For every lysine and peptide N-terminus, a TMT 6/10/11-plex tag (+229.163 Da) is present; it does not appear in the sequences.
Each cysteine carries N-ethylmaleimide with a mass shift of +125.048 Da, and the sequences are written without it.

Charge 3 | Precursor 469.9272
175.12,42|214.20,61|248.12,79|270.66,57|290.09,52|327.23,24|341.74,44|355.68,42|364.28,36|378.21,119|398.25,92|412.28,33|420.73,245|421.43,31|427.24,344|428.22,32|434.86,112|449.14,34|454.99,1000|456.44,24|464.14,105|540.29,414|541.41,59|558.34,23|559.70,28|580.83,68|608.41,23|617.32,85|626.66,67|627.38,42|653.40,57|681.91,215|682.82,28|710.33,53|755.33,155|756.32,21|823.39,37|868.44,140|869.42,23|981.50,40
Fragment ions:
175.12,y1
290.09,y2
427.24,y3
214.20,y3^2
540.29,y4
270.66,y4^2
653.40,y5
327.23,y5^2
755.33,b4
378.21,b4^2
868.44,b5
434.86,b5^2
981.50,b6
617.32,b8^2
608.41,b8-H2O^2
464.14,parent-H2O^3
428.22,y3+i
541.41,y4+i
756.32,b4+i
869.42,b5+i
ID: CPSIILHDR (prob. 99%)
Mods: only the fixed ones
Chemical formula: C59[13C]4H103N16[15N]O17S
Matched intensity: 47%
Backbone bonds with an ion: 5 of 8
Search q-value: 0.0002
From protein: Prenylcysteine oxidase 1 (Pcyox1, Q9CQF9)
Location: 445-453

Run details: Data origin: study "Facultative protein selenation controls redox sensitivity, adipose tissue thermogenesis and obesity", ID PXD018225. The analysed material came from Mus musculus. For digestion, trypsin was used. The instrument in this experiment was LTQ Orbitrap Velos; ions were fragmented by CID. Fragment m/z values are accurate only to about 0.5.